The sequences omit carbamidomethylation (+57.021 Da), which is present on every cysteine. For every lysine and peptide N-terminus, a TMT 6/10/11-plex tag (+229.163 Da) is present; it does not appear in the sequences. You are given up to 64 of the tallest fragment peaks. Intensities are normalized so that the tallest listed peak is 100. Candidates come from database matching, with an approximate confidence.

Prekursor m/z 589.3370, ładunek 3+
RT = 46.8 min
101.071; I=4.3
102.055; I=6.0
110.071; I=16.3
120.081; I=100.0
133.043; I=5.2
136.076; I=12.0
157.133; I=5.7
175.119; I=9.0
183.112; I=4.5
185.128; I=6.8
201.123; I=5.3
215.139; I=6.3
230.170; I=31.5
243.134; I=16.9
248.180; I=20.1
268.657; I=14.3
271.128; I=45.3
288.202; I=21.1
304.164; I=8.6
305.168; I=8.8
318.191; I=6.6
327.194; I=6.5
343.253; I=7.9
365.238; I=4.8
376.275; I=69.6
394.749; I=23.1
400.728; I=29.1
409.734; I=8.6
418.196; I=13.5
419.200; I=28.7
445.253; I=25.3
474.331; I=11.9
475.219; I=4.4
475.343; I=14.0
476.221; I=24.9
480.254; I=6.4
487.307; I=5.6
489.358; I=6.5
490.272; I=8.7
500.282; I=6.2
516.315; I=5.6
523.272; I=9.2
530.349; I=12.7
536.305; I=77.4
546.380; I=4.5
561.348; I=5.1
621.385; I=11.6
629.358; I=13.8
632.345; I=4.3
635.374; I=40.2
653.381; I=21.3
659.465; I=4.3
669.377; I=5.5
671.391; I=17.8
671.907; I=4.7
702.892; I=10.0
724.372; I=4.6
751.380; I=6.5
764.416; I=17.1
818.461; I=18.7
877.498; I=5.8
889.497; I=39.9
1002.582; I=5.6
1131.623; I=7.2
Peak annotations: 376.275 y1 +K | 536.305 y2 +C | 268.657 y2 2+ | 635.374 y3 +V | 318.191 y3 2+ | 764.416 y4 +E | 877.498 y5 +L | 343.253 b1 +L | 487.307 b3 +SG | 671.391 b5 +PS | 818.461 b6 +F | 889.497 b7 +A | 1002.582 b8 +L | 1131.623 b9 +E | 653.381 b5-H2O | 157.133 internal AL-CO | 185.128 internal AL | 215.139 internal LE-CO | 243.134 internal LE | 102.055 imm(E) | 120.081 imm(F) | 133.043 imm(C(cam)) | 230.170 intact tag
Likeliest peptide: LSGPSFALEVCK
Reliability: high
Alternatives: none found
Error: +2.4 ppm | Bond coverage: 9 of 11 | Precursor neutral mass: 1764.989 Da | Stretches of unproven order: S2-G3, P4-S5

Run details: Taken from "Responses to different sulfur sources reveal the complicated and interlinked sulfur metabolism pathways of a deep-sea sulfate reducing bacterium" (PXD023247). Source species: Oceanidesulfovibrio marinus. Sample details: run type: fraction series; strain: CS1; material: cells. Peptides were produced with trypsin as the protease. Fragmentation was carried out by HCD, with Q Exactive Plus as the instrument.